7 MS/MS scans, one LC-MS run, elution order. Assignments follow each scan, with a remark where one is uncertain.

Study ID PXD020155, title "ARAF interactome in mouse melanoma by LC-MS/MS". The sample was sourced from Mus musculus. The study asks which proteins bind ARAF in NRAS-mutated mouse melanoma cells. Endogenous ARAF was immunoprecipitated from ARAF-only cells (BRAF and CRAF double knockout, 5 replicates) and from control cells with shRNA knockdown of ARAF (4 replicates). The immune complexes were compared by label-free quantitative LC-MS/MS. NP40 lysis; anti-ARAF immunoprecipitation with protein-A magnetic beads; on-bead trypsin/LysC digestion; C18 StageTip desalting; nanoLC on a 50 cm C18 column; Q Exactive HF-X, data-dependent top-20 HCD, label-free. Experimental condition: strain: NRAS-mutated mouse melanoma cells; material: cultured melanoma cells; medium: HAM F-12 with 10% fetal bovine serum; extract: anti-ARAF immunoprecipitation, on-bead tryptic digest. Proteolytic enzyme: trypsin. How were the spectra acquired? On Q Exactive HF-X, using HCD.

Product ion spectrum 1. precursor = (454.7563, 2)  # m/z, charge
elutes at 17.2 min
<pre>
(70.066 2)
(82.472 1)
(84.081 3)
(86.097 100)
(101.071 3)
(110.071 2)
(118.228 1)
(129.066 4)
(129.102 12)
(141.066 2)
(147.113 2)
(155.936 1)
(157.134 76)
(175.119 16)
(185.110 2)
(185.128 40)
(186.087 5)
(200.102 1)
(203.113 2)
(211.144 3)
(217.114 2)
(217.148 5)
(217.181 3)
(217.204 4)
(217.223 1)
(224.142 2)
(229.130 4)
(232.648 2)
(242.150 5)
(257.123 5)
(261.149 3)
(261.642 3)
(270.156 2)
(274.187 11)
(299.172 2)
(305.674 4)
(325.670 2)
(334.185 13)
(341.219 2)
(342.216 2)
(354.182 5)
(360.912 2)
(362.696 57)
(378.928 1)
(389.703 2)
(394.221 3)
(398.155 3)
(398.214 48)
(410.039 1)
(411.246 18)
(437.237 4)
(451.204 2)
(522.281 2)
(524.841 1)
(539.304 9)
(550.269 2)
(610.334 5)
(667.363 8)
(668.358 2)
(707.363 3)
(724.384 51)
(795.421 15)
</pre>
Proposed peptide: LAGGAQHVR
Est. probability: 0.99
Observed mass: 907.498 Da
Peaks accounted for:
<pre>
(70.066 2) [n/a]
(82.472 1) [n/a]
(84.081 3) [n/a]
(86.097 100) [imm. L/I]
(101.071 3) [imm. Q]
(110.071 2) [imm. H]
(118.228 1) [n/a]
(129.066 4) [int(AG)]
(129.102 12) [n/a]
(141.066 2) [n/a]
(147.113 2) [n/a]
(155.936 1) [n/a]
(157.134 76) [a2]
(175.119 16) [y1]
(185.110 2) [n/a]
(185.128 40) [b2]
(186.087 5) [int(AGG)]
(200.102 1) [int(AQ)]
(203.113 2) [n/a]
(211.144 3) [n/a]
(217.114 2) [n/a]
(217.148 5) [n/a]
(217.181 3) [n/a]
(217.204 4) [n/a]
(217.223 1) [n/a]
(224.142 2) [b3-H2O]
(229.130 4) [n/a]
(232.648 2) [n/a]
(242.150 5) [b3]
(257.123 5) [int(GAQ)]
(261.149 3) [n/a]
(261.642 3) [y4-NH3^2+]
(270.156 2) [y4^2+]
(274.187 11) [y2]
(299.172 2) [b4]
(305.674 4) [y5^2+]
(325.670 2) [y6-NH3^2+]
(334.185 13) [y6^2+]
(341.219 2) [n/a]
(342.216 2) [n/a]
(354.182 5) [y7-NH3^2+]
(360.912 2) [n/a]
(362.696 57) [y7^2+]
(378.928 1) [n/a]
(389.703 2) [y8-NH3^2+]
(394.221 3) [y3-NH3]
(398.155 3) [n/a]
(398.214 48) [y8^2+]
(410.039 1) [n/a]
(411.246 18) [y3]
(437.237 4) [n/a]
(451.204 2) [n/a]
(522.281 2) [y4-NH3]
(524.841 1) [n/a]
(539.304 9) [y4]
(550.269 2) [n/a]
(610.334 5) [n/a]
(667.363 8) [y6]
(668.358 2) [n/a]
(707.363 3) [y7-NH3]
(724.384 51) [y7]
(795.421 15) [y8]
</pre>

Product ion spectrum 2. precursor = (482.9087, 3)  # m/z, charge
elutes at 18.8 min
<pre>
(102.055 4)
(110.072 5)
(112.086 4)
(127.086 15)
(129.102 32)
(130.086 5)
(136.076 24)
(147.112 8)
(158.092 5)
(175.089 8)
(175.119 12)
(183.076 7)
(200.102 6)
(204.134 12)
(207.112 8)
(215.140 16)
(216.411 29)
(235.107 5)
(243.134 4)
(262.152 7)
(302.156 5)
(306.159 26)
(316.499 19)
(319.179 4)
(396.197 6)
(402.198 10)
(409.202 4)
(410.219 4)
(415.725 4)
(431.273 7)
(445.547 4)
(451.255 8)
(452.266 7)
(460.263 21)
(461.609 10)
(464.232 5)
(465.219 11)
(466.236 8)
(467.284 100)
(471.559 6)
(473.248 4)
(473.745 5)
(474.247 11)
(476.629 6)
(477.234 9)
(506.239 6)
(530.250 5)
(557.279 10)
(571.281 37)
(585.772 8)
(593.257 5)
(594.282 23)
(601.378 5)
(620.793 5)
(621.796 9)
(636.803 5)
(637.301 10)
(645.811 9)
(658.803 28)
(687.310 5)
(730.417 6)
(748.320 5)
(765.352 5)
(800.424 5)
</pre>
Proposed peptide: LEQERREAEMR
Est. probability: 0.99
Observed mass: 1445.704 Da
Peaks accounted for:
<pre>
(102.055 4) [imm. E]
(110.072 5) [n/a]
(112.086 4) [imm. R-NH3]
(127.086 15) [n/a]
(129.102 32) [n/a]
(130.086 5) [n/a]
(136.076 24) [n/a]
(147.112 8) [n/a]
(158.092 5) [y1-NH3]
(175.089 8) [n/a]
(175.119 12) [y1]
(183.076 7) [n/a]
(200.102 6) [n/a]
(204.134 12) [n/a]
(207.112 8) [n/a]
(215.140 16) [a2]
(216.411 29) [n/a]
(235.107 5) [n/a]
(243.134 4) [b2]
(262.152 7) [n/a]
(302.156 5) [n/a]
(306.159 26) [y2]
(316.499 19) [n/a]
(319.179 4) [n/a]
(396.197 6) [y6^2+]
(402.198 10) [y9^3+]
(409.202 4) [n/a]
(410.219 4) [n/a]
(415.725 4) [n/a]
(431.273 7) [n/a]
(445.547 4) [n/a]
(451.255 8) [n/a]
(452.266 7) [n/a]
(460.263 21) [n/a]
(461.609 10) [n/a]
(464.232 5) [n/a]
(465.219 11) [n/a]
(466.236 8) [n/a]
(467.284 100) [n/a]
(471.559 6) [n/a]
(473.248 4) [n/a]
(473.745 5) [n/a]
(474.247 11) [y7^2+]
(476.629 6) [n/a]
(477.234 9) [parent-NH3^3+]
(506.239 6) [y4]
(530.250 5) [y8-NH3^2+]
(557.279 10) [n/a]
(571.281 37) [b9^2+]
(585.772 8) [n/a]
(593.257 5) [n/a]
(594.282 23) [y9-NH3^2+]
(601.378 5) [n/a]
(620.793 5) [n/a]
(621.796 9) [n/a]
(636.803 5) [b10^2+]
(637.301 10) [n/a]
(645.811 9) [n/a]
(658.803 28) [y10-NH3^2+]
(687.310 5) [n/a]
(730.417 6) [n/a]
(748.320 5) [n/a]
(765.352 5) [n/a]
(800.424 5) [n/a]
</pre>

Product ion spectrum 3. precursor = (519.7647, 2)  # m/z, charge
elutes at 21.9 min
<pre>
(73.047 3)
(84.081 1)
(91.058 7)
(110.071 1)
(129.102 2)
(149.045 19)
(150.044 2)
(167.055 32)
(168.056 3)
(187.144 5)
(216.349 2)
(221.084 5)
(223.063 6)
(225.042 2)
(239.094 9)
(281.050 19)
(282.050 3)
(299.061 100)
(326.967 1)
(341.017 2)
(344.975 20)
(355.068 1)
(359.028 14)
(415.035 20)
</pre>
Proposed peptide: TIQNSGYGAK
Est. probability: 0.60
Competing matches: anything else, probability 0.40
Observed mass: 1037.515 Da
Peaks accounted for:
<pre>
(73.047 3) [n/a]
(84.081 1) [imm. K-NH3]
(91.058 7) [n/a]
(110.071 1) [n/a]
(129.102 2) [y1-H2O]
(149.045 19) [n/a]
(150.044 2) [n/a]
(167.055 32) [n/a]
(168.056 3) [n/a]
(187.144 5) [a2]
(216.349 2) [n/a]
(221.084 5) [n/a]
(223.063 6) [n/a]
(225.042 2) [n/a]
(239.094 9) [n/a]
(281.050 19) [n/a]
(282.050 3) [n/a]
(299.061 100) [n/a]
(326.967 1) [n/a]
(341.017 2) [n/a]
(344.975 20) [n/a]
(355.068 1) [n/a]
(359.028 14) [n/a]
(415.035 20) [n/a]
</pre>

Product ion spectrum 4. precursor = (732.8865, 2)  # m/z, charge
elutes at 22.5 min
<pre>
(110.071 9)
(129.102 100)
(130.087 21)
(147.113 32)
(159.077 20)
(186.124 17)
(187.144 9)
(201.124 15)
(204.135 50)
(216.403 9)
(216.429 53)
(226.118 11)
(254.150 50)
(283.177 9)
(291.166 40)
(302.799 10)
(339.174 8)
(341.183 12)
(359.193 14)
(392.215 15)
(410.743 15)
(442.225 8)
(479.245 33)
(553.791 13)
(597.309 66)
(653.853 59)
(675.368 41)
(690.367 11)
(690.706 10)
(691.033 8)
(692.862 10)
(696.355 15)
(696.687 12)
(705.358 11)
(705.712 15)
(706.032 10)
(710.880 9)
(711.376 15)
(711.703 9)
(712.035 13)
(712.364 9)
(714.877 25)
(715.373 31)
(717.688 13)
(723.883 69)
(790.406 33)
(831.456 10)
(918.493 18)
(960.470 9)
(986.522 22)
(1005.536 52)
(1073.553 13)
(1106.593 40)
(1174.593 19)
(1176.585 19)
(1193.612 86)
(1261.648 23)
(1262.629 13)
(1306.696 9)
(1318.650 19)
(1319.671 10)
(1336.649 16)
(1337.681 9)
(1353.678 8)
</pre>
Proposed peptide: GTISTSSRPVSTSGK
Est. probability: 0.99
Observed mass: 1463.758 Da
Peaks accounted for:
<pre>
(110.071 9) [n/a]
(129.102 100) [y1-H2O]
(130.087 21) [y1-NH3]
(147.113 32) [y1]
(159.077 20) [b2]
(186.124 17) [y2-H2O]
(187.144 9) [n/a]
(201.124 15) [int(IS)]
(204.135 50) [y2]
(216.403 9) [n/a]
(216.429 53) [n/a]
(226.118 11) [n/a]
(254.150 50) [b3-H2O]
(283.177 9) [n/a]
(291.166 40) [y3]
(302.799 10) [n/a]
(339.174 8) [n/a]
(341.183 12) [b4-H2O]
(359.193 14) [b4]
(392.215 15) [y4]
(410.743 15) [n/a]
(442.225 8) [b5-H2O]
(479.245 33) [y5]
(553.791 13) [y11^2+]
(597.309 66) [y12^2+]
(653.853 59) [y13^2+]
(675.368 41) [y7]
(690.367 11) [n/a]
(690.706 10) [n/a]
(691.033 8) [n/a]
(692.862 10) [n/a]
(696.355 15) [n/a]
(696.687 12) [n/a]
(705.358 11) [n/a]
(705.712 15) [n/a]
(706.032 10) [n/a]
(710.880 9) [n/a]
(711.376 15) [n/a]
(711.703 9) [n/a]
(712.035 13) [n/a]
(712.364 9) [n/a]
(714.877 25) [n/a]
(715.373 31) [n/a]
(717.688 13) [n/a]
(723.883 69) [parent-H2O^2+]
(790.406 33) [b8]
(831.456 10) [y8]
(918.493 18) [y9]
(960.470 9) [n/a]
(986.522 22) [b10]
(1005.536 52) [y10]
(1073.553 13) [b11]
(1106.593 40) [y11]
(1174.593 19) [b12]
(1176.585 19) [y12-NH3]
(1193.612 86) [y12]
(1261.648 23) [b13]
(1262.629 13) [n/a]
(1306.696 9) [y13]
(1318.650 19) [b14]
(1319.671 10) [n/a]
(1336.649 16) [n/a]
(1337.681 9) [n/a]
(1353.678 8) [n/a]
</pre>

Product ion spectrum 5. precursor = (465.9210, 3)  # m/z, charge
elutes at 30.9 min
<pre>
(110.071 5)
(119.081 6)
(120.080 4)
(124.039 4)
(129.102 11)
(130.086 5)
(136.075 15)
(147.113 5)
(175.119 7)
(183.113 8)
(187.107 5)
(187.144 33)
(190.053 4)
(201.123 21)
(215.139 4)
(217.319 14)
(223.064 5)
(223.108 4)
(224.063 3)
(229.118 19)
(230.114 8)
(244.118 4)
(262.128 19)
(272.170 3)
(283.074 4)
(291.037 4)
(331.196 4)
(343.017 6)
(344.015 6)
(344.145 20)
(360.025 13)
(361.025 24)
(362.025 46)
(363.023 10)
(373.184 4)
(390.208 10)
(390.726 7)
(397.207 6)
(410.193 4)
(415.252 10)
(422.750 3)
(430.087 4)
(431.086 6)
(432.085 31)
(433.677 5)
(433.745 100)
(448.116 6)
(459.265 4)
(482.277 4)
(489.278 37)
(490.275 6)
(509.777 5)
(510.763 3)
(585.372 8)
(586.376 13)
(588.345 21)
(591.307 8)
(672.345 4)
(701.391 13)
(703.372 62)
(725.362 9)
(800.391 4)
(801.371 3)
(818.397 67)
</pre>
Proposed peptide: TIYSSSNLKAPSK
Est. probability: 0.90
Observed mass: 1394.741 Da
Peaks accounted for:
<pre>
(110.071 5) [n/a]
(119.081 6) [n/a]
(120.080 4) [n/a]
(124.039 4) [n/a]
(129.102 11) [y1-H2O]
(130.086 5) [y1-NH3]
(136.075 15) [imm. Y]
(147.113 5) [y1]
(175.119 7) [n/a]
(183.113 8) [n/a]
(187.107 5) [n/a]
(187.144 33) [a2]
(190.053 4) [n/a]
(201.123 21) [n/a]
(215.139 4) [b2]
(217.319 14) [n/a]
(223.064 5) [n/a]
(223.108 4) [n/a]
(224.063 3) [n/a]
(229.118 19) [n/a]
(230.114 8) [n/a]
(244.118 4) [n/a]
(262.128 19) [n/a]
(272.170 3) [n/a]
(283.074 4) [n/a]
(291.037 4) [n/a]
(331.196 4) [y3]
(343.017 6) [n/a]
(344.015 6) [n/a]
(344.145 20) [n/a]
(360.025 13) [n/a]
(361.025 24) [n/a]
(362.025 46) [n/a]
(363.023 10) [n/a]
(373.184 4) [n/a]
(390.208 10) [n/a]
(390.726 7) [n/a]
(397.207 6) [n/a]
(410.193 4) [n/a]
(415.252 10) [n/a]
(422.750 3) [y8^2+]
(430.087 4) [n/a]
(431.086 6) [n/a]
(432.085 31) [n/a]
(433.677 5) [n/a]
(433.745 100) [n/a]
(448.116 6) [n/a]
(459.265 4) [n/a]
(482.277 4) [n/a]
(489.278 37) [n/a]
(490.275 6) [n/a]
(509.777 5) [y10^2+]
(510.763 3) [n/a]
(585.372 8) [n/a]
(586.376 13) [n/a]
(588.345 21) [n/a]
(591.307 8) [y11^2+]
(672.345 4) [n/a]
(701.391 13) [n/a]
(703.372 62) [n/a]
(725.362 9) [n/a]
(800.391 4) [n/a]
(801.371 3) [n/a]
(818.397 67) [n/a]
</pre>

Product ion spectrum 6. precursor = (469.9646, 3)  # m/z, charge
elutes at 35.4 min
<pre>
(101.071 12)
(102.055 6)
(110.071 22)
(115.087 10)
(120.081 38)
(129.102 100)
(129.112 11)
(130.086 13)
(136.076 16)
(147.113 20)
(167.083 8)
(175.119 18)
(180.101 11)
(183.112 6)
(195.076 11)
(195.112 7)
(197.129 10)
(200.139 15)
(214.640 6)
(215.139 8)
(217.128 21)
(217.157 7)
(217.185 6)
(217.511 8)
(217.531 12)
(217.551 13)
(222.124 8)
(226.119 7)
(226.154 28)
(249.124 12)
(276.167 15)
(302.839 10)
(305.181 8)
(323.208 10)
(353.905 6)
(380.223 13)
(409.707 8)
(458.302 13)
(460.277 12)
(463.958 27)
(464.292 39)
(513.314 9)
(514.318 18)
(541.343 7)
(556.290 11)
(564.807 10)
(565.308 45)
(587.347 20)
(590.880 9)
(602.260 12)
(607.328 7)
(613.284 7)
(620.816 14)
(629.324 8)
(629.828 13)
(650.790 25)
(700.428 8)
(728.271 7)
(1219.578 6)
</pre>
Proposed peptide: QVVRKPLEAVLR
Est. probability: 0.99
Observed mass: 1406.872 Da
Peaks accounted for:
<pre>
(101.071 12) [a1]
(102.055 6) [imm. E]
(110.071 22) [n/a]
(115.087 10) [n/a]
(120.081 38) [n/a]
(129.102 100) [n/a]
(129.112 11) [imm. R]
(130.086 13) [n/a]
(136.076 16) [n/a]
(147.113 20) [n/a]
(167.083 8) [n/a]
(175.119 18) [y1]
(180.101 11) [n/a]
(183.112 6) [n/a]
(195.076 11) [n/a]
(195.112 7) [n/a]
(197.129 10) [n/a]
(200.139 15) [a2]
(214.640 6) [n/a]
(215.139 8) [n/a]
(217.128 21) [n/a]
(217.157 7) [n/a]
(217.185 6) [n/a]
(217.511 8) [n/a]
(217.531 12) [n/a]
(217.551 13) [n/a]
(222.124 8) [n/a]
(226.119 7) [n/a]
(226.154 28) [n/a]
(249.124 12) [n/a]
(276.167 15) [n/a]
(302.839 10) [n/a]
(305.181 8) [n/a]
(323.208 10) [n/a]
(353.905 6) [n/a]
(380.223 13) [n/a]
(409.707 8) [n/a]
(458.302 13) [y4]
(460.277 12) [n/a]
(463.958 27) [parent-H2O^3+]
(464.292 39) [parent-NH3^3+]
(513.314 9) [n/a]
(514.318 18) [n/a]
(541.343 7) [y9^2+]
(556.290 11) [n/a]
(564.807 10) [n/a]
(565.308 45) [n/a]
(587.347 20) [y5]
(590.880 9) [y10^2+]
(602.260 12) [n/a]
(607.328 7) [n/a]
(613.284 7) [n/a]
(620.816 14) [n/a]
(629.324 8) [n/a]
(629.828 13) [n/a]
(650.790 25) [n/a]
(700.428 8) [y6]
(728.271 7) [n/a]
(1219.578 6) [n/a]
</pre>

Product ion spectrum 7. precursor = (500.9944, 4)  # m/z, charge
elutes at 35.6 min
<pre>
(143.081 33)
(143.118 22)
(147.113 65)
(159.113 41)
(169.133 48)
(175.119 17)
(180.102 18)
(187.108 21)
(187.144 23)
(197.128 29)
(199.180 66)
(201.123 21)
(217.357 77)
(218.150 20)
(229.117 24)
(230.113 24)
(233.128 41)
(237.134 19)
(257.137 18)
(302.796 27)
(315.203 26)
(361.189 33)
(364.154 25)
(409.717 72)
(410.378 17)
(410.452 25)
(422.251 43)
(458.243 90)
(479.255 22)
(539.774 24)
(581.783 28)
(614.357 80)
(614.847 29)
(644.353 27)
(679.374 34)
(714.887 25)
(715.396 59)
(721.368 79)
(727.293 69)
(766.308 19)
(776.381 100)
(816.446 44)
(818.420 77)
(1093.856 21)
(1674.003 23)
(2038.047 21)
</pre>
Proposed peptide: M(ox)QHWQPVYPPPSHPQR
Est. probability: 0.90
Observed mass: 1999.948 Da
Peaks accounted for:
<pre>
(143.081 33) [n/a]
(143.118 22) [n/a]
(147.113 65) [n/a]
(159.113 41) [n/a]
(169.133 48) [n/a]
(175.119 17) [y1]
(180.102 18) [n/a]
(187.108 21) [n/a]
(187.144 23) [n/a]
(197.128 29) [n/a]
(199.180 66) [n/a]
(201.123 21) [n/a]
(217.357 77) [n/a]
(218.150 20) [n/a]
(229.117 24) [n/a]
(230.113 24) [n/a]
(233.128 41) [n/a]
(237.134 19) [n/a]
(257.137 18) [n/a]
(302.796 27) [n/a]
(315.203 26) [n/a]
(361.189 33) [y6^2+]
(364.154 25) [b5^2+]
(409.717 72) [y7^2+]
(410.378 17) [n/a]
(410.452 25) [n/a]
(422.251 43) [n/a]
(458.243 90) [y8^2+]
(479.255 22) [n/a]
(539.774 24) [y9^2+]
(581.783 28) [n/a]
(614.357 80) [n/a]
(614.847 29) [n/a]
(644.353 27) [n/a]
(679.374 34) [n/a]
(714.887 25) [n/a]
(715.396 59) [n/a]
(721.368 79) [y6]
(727.293 69) [b5]
(766.308 19) [n/a]
(776.381 100) [n/a]
(816.446 44) [n/a]
(818.420 77) [y7]
(1093.856 21) [n/a]
(1674.003 23) [n/a]
(2038.047 21) [n/a]
</pre>